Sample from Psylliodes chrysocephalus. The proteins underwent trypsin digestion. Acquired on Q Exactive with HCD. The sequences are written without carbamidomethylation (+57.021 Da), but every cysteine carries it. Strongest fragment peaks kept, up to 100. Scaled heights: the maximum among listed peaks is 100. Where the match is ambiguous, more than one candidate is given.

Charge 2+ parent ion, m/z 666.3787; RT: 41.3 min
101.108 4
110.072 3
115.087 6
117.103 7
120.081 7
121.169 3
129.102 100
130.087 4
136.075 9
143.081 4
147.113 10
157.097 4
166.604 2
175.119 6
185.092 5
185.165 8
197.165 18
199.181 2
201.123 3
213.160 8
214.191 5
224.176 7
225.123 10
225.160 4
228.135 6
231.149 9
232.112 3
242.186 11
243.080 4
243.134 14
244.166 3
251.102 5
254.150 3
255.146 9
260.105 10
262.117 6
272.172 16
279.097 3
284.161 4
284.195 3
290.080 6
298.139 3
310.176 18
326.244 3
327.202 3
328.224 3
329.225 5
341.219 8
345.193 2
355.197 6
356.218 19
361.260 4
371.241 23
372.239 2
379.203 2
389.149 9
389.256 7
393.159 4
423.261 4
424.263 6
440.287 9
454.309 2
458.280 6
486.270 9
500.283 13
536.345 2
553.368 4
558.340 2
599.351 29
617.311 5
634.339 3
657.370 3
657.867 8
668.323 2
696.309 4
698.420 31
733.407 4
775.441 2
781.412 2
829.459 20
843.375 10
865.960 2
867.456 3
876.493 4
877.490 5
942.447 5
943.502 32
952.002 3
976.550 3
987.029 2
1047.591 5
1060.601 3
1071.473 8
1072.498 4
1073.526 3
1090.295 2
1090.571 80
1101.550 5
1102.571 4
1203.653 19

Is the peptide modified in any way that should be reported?
No modification to report.

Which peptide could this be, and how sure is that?
KIFNMVVEVPR
Probability correct: 0.99
Next best: none close

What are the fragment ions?
a1 101.108, imm F 120.081, y1 175.119, a2 214.191, b2-H2O 224.176, b2-NH3 225.160, b2 242.186, y2-NH3 255.146, int(FN) 262.117, y2 272.172, a3 361.260, y3 371.241, b3 389.256, int(FNM) 393.159, b4-NH3 486.270, y4 500.283, y5 599.351, b5-NH3 617.311, b5 634.339, precursor-H2O(2+) 657.370, precursor-NH3(2+) 657.867, y6 698.420, b6 733.407, y7 829.459, y8 943.502, y9 1090.571, y10 1203.653

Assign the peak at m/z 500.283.
For m/z 500.283, the assignment is y4: the last 4 residues (EVPR), charge 1+.

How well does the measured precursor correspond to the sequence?
The computed m/z is 666.3788; the error is therefore -0.2 ppm.

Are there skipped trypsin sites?
1 altogether: after K1.